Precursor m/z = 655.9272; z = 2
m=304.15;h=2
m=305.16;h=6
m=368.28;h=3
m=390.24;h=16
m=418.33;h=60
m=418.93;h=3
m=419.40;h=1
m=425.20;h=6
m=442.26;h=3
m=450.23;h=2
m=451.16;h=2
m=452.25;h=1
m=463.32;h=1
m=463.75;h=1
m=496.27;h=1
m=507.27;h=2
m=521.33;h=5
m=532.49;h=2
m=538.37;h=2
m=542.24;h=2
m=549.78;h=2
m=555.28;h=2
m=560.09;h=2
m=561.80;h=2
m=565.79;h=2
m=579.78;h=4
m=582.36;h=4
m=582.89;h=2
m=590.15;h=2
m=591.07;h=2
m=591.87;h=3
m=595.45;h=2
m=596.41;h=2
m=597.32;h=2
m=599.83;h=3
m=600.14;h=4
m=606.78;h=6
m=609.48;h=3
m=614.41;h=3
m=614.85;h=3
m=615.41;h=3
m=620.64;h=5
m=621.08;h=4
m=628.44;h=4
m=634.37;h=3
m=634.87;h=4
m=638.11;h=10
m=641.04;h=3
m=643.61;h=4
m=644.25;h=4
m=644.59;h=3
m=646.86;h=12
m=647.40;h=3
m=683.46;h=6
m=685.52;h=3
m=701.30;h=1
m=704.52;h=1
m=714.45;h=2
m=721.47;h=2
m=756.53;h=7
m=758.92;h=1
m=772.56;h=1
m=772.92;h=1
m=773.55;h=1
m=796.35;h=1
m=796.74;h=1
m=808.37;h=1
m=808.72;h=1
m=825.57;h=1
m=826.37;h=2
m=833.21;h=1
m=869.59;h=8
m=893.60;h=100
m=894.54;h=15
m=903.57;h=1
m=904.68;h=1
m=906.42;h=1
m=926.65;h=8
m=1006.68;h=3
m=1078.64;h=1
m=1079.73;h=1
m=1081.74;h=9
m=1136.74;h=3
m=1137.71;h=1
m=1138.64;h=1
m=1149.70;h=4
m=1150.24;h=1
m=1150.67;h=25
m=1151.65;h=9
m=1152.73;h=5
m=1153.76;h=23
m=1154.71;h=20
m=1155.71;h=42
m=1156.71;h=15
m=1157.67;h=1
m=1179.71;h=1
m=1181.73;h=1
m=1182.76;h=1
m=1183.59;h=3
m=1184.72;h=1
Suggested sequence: [TMTpro]-LPLGALGPLR - 0.99
Modified residues: a TMTpro tag on the N-terminus
Intensity explained: 44%
Protein: Uncharacterized protein (KY5_1530c, A0A291Q4U0)
Residues: 244-253
Species: Streptomyces formicae
Precursor neutral mass: 1309.840 Da
Residues whose order the peaks leave open: P2-L3, P8-L9
What each peak is:
y9	893.60
b1	418.33
a1	390.24
y9 13C	894.54
parent-H2O²⁺	646.86
b6	869.59
b7	926.65
b5	756.53
y4-NH3	425.20
y7	683.46
b3	628.44
b9	1136.74
b4	685.52
y3-NH3	368.28
y4	442.26
y6-NH3	609.48
b9 13C	1137.71

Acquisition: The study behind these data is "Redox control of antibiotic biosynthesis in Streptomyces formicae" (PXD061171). Organism(s): Streptomyces formicae. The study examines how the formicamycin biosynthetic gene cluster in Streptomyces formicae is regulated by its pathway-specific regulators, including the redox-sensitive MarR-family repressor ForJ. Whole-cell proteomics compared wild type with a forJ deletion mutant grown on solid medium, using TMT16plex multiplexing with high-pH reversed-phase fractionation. The sample: material: whole-cell biomass; medium: SFM agar; time: 5 days growth. The digest was prepared with trypsin. Fragmentation was carried out by CID, with Orbitrap Eclipse as the instrument. MS2 resolution: low (0.5 m/z tolerance).